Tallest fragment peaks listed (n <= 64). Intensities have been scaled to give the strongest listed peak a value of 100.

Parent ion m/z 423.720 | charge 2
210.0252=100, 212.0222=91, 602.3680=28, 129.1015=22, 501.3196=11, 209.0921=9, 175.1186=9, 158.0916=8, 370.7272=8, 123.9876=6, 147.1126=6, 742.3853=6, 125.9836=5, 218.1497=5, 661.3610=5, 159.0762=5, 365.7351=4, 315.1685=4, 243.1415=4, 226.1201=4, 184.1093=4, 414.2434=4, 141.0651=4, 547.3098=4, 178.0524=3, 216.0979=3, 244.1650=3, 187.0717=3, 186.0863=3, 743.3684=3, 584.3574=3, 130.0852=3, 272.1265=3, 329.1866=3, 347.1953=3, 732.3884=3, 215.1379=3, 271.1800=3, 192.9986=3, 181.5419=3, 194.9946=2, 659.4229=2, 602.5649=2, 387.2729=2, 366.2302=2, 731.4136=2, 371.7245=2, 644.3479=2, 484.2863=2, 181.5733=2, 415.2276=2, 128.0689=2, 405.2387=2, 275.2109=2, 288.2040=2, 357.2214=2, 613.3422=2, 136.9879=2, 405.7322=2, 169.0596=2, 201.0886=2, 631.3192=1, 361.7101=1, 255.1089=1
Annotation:
mz,ion
147.11,y1 +K
218.15,y2 +A
347.20,y3 +E
547.31,y5 +SL
661.36,y6 +N
732.39,y7 +A
186.09,b2 +NA
129.10,y1-H2O
130.09,y1-NH3
329.19,y3-H2O
169.06,b2-NH3
158.09,a2
Proposed peptide: NANSLEAK (90%)
Modified residues: none; Matched intensity: 15%; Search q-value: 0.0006; Neutral mass: 845.425 Da; Residues whose order the peaks leave open: S4-L5

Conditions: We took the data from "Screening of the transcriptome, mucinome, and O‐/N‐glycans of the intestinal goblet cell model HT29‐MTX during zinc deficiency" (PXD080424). The sample under study is from Homo sapiens. Cleavage enzyme: trypsin. Spectra were acquired by HCD fragmentation; the instrument was Orbitrap Eclipse.